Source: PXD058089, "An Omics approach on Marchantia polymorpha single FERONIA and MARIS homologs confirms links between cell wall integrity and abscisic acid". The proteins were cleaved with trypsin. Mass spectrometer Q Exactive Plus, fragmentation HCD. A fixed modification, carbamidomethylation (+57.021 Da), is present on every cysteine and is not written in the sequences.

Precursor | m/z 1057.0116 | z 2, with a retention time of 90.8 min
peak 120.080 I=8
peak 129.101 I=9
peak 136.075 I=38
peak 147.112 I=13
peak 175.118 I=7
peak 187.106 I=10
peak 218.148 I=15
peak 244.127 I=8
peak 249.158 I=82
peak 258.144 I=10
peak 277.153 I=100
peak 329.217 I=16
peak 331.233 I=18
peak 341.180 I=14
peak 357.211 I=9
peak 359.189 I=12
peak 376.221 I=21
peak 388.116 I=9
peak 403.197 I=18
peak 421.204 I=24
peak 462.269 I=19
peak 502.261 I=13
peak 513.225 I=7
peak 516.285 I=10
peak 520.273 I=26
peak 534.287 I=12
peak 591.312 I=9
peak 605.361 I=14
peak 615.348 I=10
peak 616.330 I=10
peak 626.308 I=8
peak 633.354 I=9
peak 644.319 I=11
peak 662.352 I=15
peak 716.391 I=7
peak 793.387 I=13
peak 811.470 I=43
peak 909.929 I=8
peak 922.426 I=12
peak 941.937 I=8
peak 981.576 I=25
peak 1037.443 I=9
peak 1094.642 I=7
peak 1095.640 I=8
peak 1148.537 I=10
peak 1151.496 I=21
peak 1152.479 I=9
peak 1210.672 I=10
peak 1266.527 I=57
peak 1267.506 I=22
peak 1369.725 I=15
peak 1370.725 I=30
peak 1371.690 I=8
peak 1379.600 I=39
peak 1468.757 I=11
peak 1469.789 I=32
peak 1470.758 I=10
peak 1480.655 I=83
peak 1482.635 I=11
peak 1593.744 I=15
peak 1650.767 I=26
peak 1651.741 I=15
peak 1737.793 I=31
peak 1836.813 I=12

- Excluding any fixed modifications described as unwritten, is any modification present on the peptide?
  None to report.

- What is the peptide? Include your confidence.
  YIVSGITLDNDEMAEMLAK
Chance of being right: 0.99

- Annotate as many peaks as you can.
  y1	147.112
y2	218.148
y3	331.233
y4	462.269
y5	591.312
y6	662.352
y7	793.387
y8	922.426
y9	1037.443
y10	1151.496
y11	1266.527
y12	1379.600
y13	1480.655
y14	1593.744
y15	1650.767
y16	1737.793
b2	277.153
b3	376.221
b5	520.273
b6	633.354
b15	1651.741
y1-H2O	129.101
y17-H2O(2+)	909.929
b5-H2O	502.261
b6-H2O	615.348
b7-H2O	716.391
a2	249.158
a6	605.361
internal VS	187.106
internal VSG	244.127
internal SGI	258.144
internal IVSG	357.211
internal SGIT	359.189
imm(Y)	136.075

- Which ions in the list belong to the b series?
  b2, b3, b5, b6 and b15.

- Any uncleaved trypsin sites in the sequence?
  Missed sites: 0.

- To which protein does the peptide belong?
  NAD-dependent epimerase/dehydratase domain-containing protein (AXG93_815s1630, A0A176W0A0), residues 255 to 273.

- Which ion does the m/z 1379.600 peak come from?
  m/z 1379.600: y12, the last 12 residues (LDNDEMAEMLAK), charge 1+.